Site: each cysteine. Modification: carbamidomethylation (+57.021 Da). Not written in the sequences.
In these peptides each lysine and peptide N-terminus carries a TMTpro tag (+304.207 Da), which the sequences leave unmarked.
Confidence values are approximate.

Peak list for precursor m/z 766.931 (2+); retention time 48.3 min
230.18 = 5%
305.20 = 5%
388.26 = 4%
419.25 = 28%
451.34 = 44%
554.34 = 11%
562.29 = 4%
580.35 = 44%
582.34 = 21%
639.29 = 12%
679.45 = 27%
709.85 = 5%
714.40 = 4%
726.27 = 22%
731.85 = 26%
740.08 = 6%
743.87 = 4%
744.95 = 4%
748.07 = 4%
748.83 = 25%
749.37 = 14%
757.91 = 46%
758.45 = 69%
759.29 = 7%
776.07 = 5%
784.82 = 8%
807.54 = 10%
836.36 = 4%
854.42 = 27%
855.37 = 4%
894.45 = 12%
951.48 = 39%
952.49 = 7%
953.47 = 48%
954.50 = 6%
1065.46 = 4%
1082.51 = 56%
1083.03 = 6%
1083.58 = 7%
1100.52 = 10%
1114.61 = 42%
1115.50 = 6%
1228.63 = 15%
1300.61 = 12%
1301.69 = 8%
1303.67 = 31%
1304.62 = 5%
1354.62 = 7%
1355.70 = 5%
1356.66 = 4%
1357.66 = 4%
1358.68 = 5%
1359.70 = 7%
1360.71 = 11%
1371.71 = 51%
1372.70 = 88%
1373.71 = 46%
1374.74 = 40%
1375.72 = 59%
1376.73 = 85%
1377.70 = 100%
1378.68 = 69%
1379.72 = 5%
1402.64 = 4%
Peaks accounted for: y1 at 451.34, y2 at 580.35, y3 at 679.45, y4 at 807.54, y5 at 894.45, y6 at 951.48, y7 at 1114.61, b1 at 419.25, b2 at 582.34, b3 at 639.29, b4 at 726.27, b5 at 854.42, b6 at 953.47, b7 at 1082.51, y2-H2O at 562.29, b5-H2O at 836.36, b7-NH3 at 1065.46, a2 at 554.34, parent-H2O++ at 757.91, b5 iso1 at 855.37, y6 iso1 at 952.49, b6 iso1 at 954.50, y7 iso1 at 1115.50
Sequence: NYGSQVEK
How sure: near certain
Formula: C55[13C]14H111N13[15N]4O21 | Cleavages seen: 7 of 7 | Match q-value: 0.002 | Order not shown by the fragments: none

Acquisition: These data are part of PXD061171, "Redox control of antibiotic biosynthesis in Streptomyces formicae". Source organism: Streptomyces formicae. Recorded for this sample: material: whole-cell biomass; medium: SFM agar; time: 5 days growth. Enzyme: trypsin. Fragmentation: CID; instrument: Orbitrap Eclipse. The fragment scans are low resolution (about ±0.5 m/z).